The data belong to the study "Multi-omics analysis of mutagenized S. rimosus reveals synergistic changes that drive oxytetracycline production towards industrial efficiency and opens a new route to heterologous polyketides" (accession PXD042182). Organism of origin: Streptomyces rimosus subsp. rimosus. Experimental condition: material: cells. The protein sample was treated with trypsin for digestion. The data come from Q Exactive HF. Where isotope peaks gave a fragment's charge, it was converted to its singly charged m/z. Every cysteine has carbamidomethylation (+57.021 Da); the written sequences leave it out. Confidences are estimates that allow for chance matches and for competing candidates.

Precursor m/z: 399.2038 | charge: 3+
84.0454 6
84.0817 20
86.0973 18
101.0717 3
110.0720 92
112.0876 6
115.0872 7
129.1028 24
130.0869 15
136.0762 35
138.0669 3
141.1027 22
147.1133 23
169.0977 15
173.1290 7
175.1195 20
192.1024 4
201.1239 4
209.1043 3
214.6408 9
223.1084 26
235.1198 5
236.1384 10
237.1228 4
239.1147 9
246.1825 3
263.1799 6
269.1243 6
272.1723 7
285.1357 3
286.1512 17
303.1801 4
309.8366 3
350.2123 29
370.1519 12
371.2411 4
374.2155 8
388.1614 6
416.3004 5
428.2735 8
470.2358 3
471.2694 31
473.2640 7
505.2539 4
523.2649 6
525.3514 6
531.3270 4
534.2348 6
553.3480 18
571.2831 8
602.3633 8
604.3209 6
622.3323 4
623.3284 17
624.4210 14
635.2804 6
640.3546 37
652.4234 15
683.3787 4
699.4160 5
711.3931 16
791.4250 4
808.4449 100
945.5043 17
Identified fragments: 175.12 [y1 +R], 272.17 [y2 +P], 428.27 [y3 +R], 214.64 [y3++], 640.35 [y5 +PD], 711.39 [y6 +A], 808.44 [y7 +P], 945.50 [y8 +H], 388.16 [b3 +SYH], 623.33 [y5-NH3], 791.43 [y7-NH3], 370.15 [b3-H2O], 223.11 [a2], 141.10 [int(PA-CO)], 169.10 [int(PA)], 235.12 [int(HP)], 110.07 [imm H], 112.09 [imm R-NH3], 136.08 [imm Y]
First choice: SYHPAPDRPR [confident]
Modifications: none
Elemental formula: C52H78N18O15
Calculated monoisotopic mass: 1194.5894 Da
Mass error: +0.1 ppm
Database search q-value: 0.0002
From protein: Phenyloxazoline synthase MbtB (mbtB1, A0ABY3YX84)
Residues: 13-22
Species: Streptomyces rimosus